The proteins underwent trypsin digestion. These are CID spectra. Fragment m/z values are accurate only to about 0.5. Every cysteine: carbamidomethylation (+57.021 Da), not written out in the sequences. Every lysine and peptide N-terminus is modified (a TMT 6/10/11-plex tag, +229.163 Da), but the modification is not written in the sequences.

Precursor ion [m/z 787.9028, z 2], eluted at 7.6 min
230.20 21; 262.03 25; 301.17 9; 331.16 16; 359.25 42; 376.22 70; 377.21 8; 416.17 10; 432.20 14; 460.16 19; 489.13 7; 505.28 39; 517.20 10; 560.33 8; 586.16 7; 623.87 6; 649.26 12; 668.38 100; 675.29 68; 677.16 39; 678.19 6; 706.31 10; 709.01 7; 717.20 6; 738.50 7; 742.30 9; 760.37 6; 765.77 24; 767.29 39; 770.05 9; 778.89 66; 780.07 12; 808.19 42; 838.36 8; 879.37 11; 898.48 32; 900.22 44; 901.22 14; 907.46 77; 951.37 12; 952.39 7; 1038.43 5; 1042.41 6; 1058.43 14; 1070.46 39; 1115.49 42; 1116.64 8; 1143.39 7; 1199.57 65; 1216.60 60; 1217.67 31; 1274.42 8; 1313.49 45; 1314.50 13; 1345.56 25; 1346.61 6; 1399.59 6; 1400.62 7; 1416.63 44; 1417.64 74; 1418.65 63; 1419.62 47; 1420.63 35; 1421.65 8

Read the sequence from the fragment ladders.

The precursor appears at m/z 787.9028 with charge 2+; its neutral mass is 1573.791 Da.

y ladder, starting at 19.018 for water plus a proton, read from the C-terminus:
y1 376.22: +357.20 = K(+229.16)
y2 505.28: +129.06 = E
y3 668.38: +163.10 = Y
y4 767.29: +98.91 = V
y5 898.48: +131.19 = M
y6 1058.43: +159.95 = C(+57.02)
y7 1115.49: +57.06 = G
y8 1216.60: +101.11 = T
Beyond the last y ion, up to the whole peptide (MH+): 358.20 = E with the terminal +229.16

Series: b; read from: N-terminus; start: a proton (1.007):
b1 359.25: +358.24 = E with the terminal +229.16
b2 460.16: +100.91 = T
b3 517.20: +57.04 = G
b4 677.16: +159.96 = C(+57.02)
b5 808.19: +131.03 = M
b6 907.46: +99.27 = V
b7 1070.46: +163.00 = Y
b8 1199.57: +129.11 = E
Interval from the last b ion to the full peptide (MH+ less H2O): 357.22 = K(+229.16)

Answer: the peptide is ETGCMVYEK, with calculated mass 1573.789 Da.

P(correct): 0.99
Interpreted peaks:
331.16 a1
359.25 b1
376.22 y1
377.21 y1 iso1
432.20 a2
460.16 b2
489.13 a3
505.28 y2
517.20 b3
649.26 a4
668.38 y3
677.16 b4
678.19 b4 iso1
767.29 y4
778.89 p-H2O++
808.19 b5
879.37 a6
898.48 y5
907.46 b6
1042.41 a7
1058.43 y6
1070.46 b7
1115.49 y7
1116.64 y7 iso1
1199.57 b8
1216.60 y8
1217.67 y8 iso1